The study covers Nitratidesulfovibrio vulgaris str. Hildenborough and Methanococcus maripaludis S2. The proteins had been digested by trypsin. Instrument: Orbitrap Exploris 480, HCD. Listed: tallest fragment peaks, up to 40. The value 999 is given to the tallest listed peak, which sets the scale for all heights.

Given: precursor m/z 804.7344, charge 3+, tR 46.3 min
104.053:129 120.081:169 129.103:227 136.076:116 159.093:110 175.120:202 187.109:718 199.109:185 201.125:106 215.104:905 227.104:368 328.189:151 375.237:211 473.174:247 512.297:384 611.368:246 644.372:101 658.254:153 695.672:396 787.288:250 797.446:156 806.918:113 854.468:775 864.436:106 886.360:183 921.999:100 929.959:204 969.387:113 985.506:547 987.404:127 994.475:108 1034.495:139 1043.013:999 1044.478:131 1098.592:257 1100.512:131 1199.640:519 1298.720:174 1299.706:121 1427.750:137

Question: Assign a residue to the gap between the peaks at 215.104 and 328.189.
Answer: The residue mass of leucine or isoleucine (L/I) is 113.084, which matches the gap of 113.085.

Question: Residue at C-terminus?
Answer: R (arginine).

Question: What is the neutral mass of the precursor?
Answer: The m/z less the proton mass (1.00728), all multiplied by 3, is 2411.181 Da.

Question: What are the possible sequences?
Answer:
1. DVIPEMDGQEVTLMGWVHSIR (confidence 99%)

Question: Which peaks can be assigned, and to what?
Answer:
| m/z | ion |
|---|---|
| 175.120 | y1 |
| 375.237 | y3 |
| 512.297 | y4 |
| 611.368 | y5 |
| 797.446 | y6 |
| 854.468 | y7 |
| 985.506 | y8 |
| 1098.592 | y9 |
| 1199.640 | y10 |
| 1298.720 | y11 |
| 1427.750 | y12 |
| 806.918 | y14^2+ |
| 864.436 | y15^2+ |
| 929.959 | y16^2+ |
| 994.475 | y17^2+ |
| 1043.013 | y18^2+ |
| 695.672 | y18^3+ |
| 215.104 | b2 |
| 328.189 | b3 |
| 1034.495 | y18-NH3^2+ |
| 187.109 | a2 |
| 199.109 | internal-PE-CO |
| 201.125 | internal-VT |
| 227.104 | internal-PE |
| 473.174 | internal-PEMD |
| 658.254 | internal-PEMDGQ |
| 104.053 | Imm-M |
| 159.093 | Imm-W |